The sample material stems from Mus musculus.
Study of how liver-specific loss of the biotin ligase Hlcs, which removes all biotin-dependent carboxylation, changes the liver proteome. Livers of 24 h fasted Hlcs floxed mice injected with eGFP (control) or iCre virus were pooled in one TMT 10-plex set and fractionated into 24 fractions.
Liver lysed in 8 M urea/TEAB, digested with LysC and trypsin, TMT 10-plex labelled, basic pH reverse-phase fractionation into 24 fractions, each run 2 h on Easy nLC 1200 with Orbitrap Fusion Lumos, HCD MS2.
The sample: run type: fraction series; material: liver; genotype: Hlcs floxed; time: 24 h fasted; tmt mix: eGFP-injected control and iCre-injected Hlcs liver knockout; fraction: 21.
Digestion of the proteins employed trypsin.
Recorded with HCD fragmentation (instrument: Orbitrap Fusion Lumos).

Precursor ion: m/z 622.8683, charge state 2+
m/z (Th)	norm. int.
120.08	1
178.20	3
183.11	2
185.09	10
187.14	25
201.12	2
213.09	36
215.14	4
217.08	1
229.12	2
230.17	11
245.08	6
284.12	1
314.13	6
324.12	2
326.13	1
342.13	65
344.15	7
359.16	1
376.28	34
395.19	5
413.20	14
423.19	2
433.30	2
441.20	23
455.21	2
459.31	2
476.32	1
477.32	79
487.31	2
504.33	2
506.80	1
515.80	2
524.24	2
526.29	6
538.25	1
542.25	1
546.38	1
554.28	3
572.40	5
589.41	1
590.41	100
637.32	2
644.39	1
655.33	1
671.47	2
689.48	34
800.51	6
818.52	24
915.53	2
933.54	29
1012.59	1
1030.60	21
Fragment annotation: 376.28 (y1); 477.32 (y2); 590.41 (y3); 689.48 (y4); 818.52 (y5); 933.54 (y6); 1030.60 (y7); 515.80 (y7++); 215.14 (b2); 655.33 (b6); 459.31 (y2-H2O); 572.40 (y3-H2O); 671.47 (y4-H2O); 800.51 (y5-H2O); 915.53 (y6-H2O); 1012.59 (y7-H2O); 506.80 (y7-H2O++); 538.25 (b5-H2O); 637.32 (b6-H2O); 187.14 (a2); 185.09 (PD-CO internal); 201.12 (EV-CO internal); 213.09 (PD internal); 217.08 (DE-CO internal); 229.12 (EV internal); 245.08 (DE internal); 324.12 (PDE-H2O internal); 326.13 (DEV-H2O internal); 342.13 (PDE internal); 344.15 (DEV internal); 441.20 (PDEV internal); 455.21 (LPDE internal); 554.28 (PDEVL internal); 230.17 (tag ion)
Candidates:
#1 TLPDEVLTK(+229.16), 0.99
Modified residues: a TMT 6/10/11-plex tag on K9
Chemical formula: C53[13C]4H98N11[15N]O18
Monoisotopic mass: 1243.7227 Da
Mass error: -0.5 ppm
Bond coverage: 7 of 8
From protein: Apoptosis inhibitor 5 (Api5, O35841)
Protein's organism: Mus musculus